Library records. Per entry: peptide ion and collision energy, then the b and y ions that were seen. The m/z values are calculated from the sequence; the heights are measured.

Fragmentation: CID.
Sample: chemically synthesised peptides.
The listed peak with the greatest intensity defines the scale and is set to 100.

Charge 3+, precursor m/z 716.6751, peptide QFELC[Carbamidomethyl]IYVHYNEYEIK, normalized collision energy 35
[260.197, 11] [y2+] [276.134, 2] [b2+] [276.655, 1] [y4++] [389.239, 4] [y3+] [405.177, 1] [b3+] [518.261, 4] [b4+] [548.259, 22] [y8++] [552.303, 5] [y4+]
[597.793, 12] [y9++] [677.318, 1] [b10++] [678.292, 1] [b5+] [679.325, 71] [y10++] [681.345, 4] [y5+] [735.867, 37] [y11++] [791.376, 3] [b6+] [795.388, 7] [y6+]
[815.882, 100] [y12++] [872.424, 37] [y13++] [936.945, 58] [y14++] [944.914, 3] [b14++] [954.439, 1] [b7+] [958.452, 12] [y7+] [1001.456, 2] [b15++] [1010.480, 3] [y15++]
[1095.510, 6] [y8+] [1194.579, 1] [y9+]

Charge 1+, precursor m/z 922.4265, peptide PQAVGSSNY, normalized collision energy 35
[296.124, 3] [y2+] [297.156, 34] [b3+] [383.156, 6] [y3+] [396.224, 78] [b4+] [453.246, 24] [b5+] [470.188, 6] [y4+] [527.210, 16] [y5+] [540.278, 28] [b6+]
[626.278, 100] [y6+] [627.310, 25] [b7+] [697.315, 88] [y7+] [741.353, 92] [b8+] [825.374, 9] [y8+]

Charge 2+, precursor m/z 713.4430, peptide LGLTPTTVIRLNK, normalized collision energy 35
[261.156, 2] [y2+] [284.197, 4] [b3+] [374.240, 3] [y3+] [385.245, 14] [b4+] [472.798, 3] [y8++] [482.297, 2] [b5+] [521.324, 32] [y9++] [530.341, 12] [y4+]
[571.848, 20] [y10++] [583.345, 4] [b6+] [628.390, 13] [y11++] [640.390, 6] [b12++] [643.425, 13] [y5+] [656.901, 15] [y12++] [684.393, 3] [b7+] [742.493, 9] [y6+]
[783.461, 2] [b8+] [843.541, 7] [y7+] [896.545, 5] [b9+] [944.589, 6] [y8+] [1041.641, 100] [y9+] [1052.646, 4] [b10+] [1142.689, 5] [y10+] [1165.730, 5] [b11+]
[1279.773, 4] [b12+]

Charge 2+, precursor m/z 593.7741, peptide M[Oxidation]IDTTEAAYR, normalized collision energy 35
[261.127, 12] [b2+] [338.182, 22] [y2+] [355.677, 2] [y6++] [376.154, 14] [b3+] [409.219, 16] [y3+] [463.714, 2] [y8++] [477.201, 16] [b4+] [480.257, 27] [y4+]
[520.256, 2] [y9++] [578.249, 5] [b5+] [609.299, 29] [y5+] [707.292, 7] [b6+] [710.347, 29] [y6+] [778.329, 4] [b7+] [811.394, 31] [y7+] [849.366, 3] [b8+]
[926.421, 100] [y8+] [1012.429, 5] [b9+] [1039.505, 9] [y9+]

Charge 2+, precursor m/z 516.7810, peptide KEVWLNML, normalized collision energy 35
[258.145, 6] [b2+] [263.142, 24] [y2+] [272.150, 2] [b4++] [357.213, 57] [b3+] [377.185, 35] [y3+] [385.713, 20] [b6++] [451.234, 65] [b7++] [490.269, 31] [y4+]
[543.293, 48] [b4+] [656.377, 81] [b5+] [676.349, 52] [y5+] [770.420, 77] [b6+] [775.417, 6] [y6+] [901.460, 100] [b7+] [904.460, 3] [y7+]